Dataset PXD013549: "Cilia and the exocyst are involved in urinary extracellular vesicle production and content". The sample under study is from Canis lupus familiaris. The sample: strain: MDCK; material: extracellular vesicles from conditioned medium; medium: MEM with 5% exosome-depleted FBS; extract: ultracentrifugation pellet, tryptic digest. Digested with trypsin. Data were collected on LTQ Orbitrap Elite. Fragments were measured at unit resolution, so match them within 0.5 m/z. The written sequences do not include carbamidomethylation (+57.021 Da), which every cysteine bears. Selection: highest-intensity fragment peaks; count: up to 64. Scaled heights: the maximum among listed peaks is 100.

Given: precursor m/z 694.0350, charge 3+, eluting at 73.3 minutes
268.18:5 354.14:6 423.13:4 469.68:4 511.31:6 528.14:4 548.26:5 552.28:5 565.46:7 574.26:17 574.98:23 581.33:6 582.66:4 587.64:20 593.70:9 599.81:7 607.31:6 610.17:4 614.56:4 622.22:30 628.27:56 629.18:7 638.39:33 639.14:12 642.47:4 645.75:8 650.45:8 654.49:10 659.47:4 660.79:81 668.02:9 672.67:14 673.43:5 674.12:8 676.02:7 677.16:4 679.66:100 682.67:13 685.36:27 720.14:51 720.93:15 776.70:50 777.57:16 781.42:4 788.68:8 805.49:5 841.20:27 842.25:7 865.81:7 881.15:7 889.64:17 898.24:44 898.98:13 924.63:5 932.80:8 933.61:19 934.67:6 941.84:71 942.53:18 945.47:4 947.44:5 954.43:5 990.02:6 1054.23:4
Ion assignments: y3 +TFR (423.13) | y5 +GT (581.33) | y7 +AE (781.42) | y10^2 +PLR (574.26) | y11^2 +K (638.39) | y12^2 +Y (720.14) | y13^2 +L (776.70) | y14^2 +E (841.20) | y15^2 +N (898.24) | y16^2 +S (941.84) | y16^3 (628.27) | y17^2 +P (990.02) | y17^3 (660.79) | b7 (805.49) | b8 +K (933.61) | b11^2 +PLR (650.45) | b3-H2O (268.18) | b5-H2O (511.31) | b8 13C (934.67)
Best hit: TPSNELYKPLRAEGTTFR (99%)
PTMs: none; Calculated mass: 2079.0749 Da; Error: +4.0 ppm; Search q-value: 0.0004; Protein: Programmed cell death 6-interacting protein (PDCD6IP, A0A8C0PIN7); Residues: 479-496; Observed mass: 2079.083 Da; Order not fixed by the main ion series: P9-R11, A12-E13, G14-T15, T16-R18